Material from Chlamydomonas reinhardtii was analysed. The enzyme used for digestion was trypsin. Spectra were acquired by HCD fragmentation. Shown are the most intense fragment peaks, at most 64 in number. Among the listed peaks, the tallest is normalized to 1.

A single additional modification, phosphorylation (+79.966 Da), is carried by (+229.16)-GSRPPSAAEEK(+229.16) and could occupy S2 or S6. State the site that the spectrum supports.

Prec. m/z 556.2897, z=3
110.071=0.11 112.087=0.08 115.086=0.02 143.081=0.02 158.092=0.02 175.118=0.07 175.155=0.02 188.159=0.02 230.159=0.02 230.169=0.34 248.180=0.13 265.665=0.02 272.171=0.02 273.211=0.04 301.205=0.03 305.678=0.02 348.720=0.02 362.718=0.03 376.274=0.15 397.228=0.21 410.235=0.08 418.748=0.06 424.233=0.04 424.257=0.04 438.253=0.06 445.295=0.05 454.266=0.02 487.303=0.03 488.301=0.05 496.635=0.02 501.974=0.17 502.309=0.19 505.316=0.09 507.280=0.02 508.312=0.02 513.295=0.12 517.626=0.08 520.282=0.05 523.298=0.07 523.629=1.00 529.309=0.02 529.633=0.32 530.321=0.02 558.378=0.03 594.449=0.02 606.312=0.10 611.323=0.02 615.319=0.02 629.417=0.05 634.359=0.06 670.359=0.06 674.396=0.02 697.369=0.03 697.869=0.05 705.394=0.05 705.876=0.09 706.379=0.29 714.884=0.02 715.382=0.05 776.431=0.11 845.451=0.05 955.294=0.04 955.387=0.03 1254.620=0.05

The modification resides on S6; written in full, (+229.16)-GSRPPS(+79.97)AAEEK(+229.16). b3(2+) at 265.665, b5(2+) at 362.718 and b3 at 530.321 will fit S6 but will not fit S2.

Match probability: 0.99
What each peak is: imm R-NH3 at 112.087, cleaved tag at 230.169, b3(2+) at 265.665, b4-NH3(2+) at 305.678, b5(2+) at 362.718, y1 at 376.274, b6-H3PO4(2+) at 397.228, y2-H2O at 487.303, y2 at 505.316, b3-NH3 at 513.295, y8-H3PO4(2+) at 520.282, precursor-H3PO4(3+) at 523.629, b3 at 530.321, y3 at 634.359, y4 at 705.394, y5 at 776.431, y6-H3PO4 at 845.451